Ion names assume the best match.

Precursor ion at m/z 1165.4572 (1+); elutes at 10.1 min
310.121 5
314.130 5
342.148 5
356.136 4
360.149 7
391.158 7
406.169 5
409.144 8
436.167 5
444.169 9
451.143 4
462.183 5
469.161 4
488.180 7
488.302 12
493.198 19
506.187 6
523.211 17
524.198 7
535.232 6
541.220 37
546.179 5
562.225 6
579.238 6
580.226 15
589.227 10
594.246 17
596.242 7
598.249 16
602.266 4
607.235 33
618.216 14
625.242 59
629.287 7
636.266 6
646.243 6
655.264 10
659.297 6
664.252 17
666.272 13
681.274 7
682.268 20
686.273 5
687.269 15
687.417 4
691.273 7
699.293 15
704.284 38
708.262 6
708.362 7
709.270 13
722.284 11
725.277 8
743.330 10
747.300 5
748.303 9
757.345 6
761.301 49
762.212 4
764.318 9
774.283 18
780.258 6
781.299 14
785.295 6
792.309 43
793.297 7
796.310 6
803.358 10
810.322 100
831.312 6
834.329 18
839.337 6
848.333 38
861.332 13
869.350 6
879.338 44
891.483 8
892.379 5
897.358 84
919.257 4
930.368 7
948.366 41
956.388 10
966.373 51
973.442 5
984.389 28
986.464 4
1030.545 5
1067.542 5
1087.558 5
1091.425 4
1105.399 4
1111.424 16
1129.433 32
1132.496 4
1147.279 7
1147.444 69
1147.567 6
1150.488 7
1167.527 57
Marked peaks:
356.136: y3
541.220: y5
704.284: y6
761.301: y7
848.333: y8
462.183: b5
625.242: b6
682.268: b7
810.322: b8
897.358: b9
984.389: b10
523.211: y5-H2O
524.198: y5-NH3
686.273: y6-H2O
687.269: y6-NH3
831.312: y8-NH3
444.169: b5-H2O
607.235: b6-H2O
664.252: b7-H2O
792.309: b8-H2O
793.297: b8-NH3
879.338: b9-H2O
966.373: b10-H2O
869.350: a9
956.388: a10
1147.444: parent-H2O
360.149: int. GQSS
406.169: int. GYGQ
Sequence: TDTSGYGQSSY (almost certain)
Elemental formula: C48H68N12O22; Backbone bonds with an ion: 8 of 10; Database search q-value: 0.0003; From protein: RNA-binding protein FUS (FUS, P35637); Neutral mass: 1164.450 Da; Order not shown by the fragments: T1-T3

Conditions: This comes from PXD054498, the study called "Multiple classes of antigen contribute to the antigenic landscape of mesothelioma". Organism of origin: Homo sapiens. Recorded for this sample: material: pleural effusion cells; clinical group: epithelioid malignant pleural mesothelioma; extract: HLA class I peptides (W6/32 immunoprecipitation). Protease digestion: not performed. Source instrument: Bruker Daltonics timsTOF series.